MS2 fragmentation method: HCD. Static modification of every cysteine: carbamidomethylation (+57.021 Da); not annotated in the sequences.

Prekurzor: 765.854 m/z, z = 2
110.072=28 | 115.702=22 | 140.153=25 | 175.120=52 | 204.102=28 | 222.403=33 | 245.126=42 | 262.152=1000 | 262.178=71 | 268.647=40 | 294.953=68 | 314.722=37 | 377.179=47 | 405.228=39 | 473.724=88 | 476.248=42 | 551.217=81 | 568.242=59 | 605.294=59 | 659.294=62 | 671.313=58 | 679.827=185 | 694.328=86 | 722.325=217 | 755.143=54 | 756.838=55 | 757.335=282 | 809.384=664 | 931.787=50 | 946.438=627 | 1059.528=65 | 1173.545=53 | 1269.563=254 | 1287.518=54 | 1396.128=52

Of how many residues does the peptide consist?
14 residues in total.

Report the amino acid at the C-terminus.
Arginine, R.

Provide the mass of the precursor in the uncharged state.
(m/z − 1.00728) × 2 = 1529.693 Da.

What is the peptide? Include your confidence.
GDANNLHGFEVDSR
Estimated confidence: confident

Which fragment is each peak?
110.072 (imm(H)), 175.120 (y1+), 245.126 (y2-NH3+), 262.152 (y2+), 377.179 (y3+), 473.724 (y8++), 476.248 (y4+), 568.242 (b6-NH3+), 605.294 (y5+), 671.313 (y12-NH3++), 679.827 (y12++), 694.328 (a7+), 722.325 (b7+), 757.335 (parent-NH3++), 809.384 (y7+), 946.438 (y8+), 1059.528 (y9+), 1269.563 (b12+)

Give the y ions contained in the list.
y1, y2, y3, y4, y5, y7, y8, y9 and y12.

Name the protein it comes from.
DNA-directed RNA polymerases I, II, and III subunit RPABC3 (POLR2H, P52434), residues 127 to 140.

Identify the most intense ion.
It is y2+ at m/z 262.152: the last 2 residues (SR), charge 1+.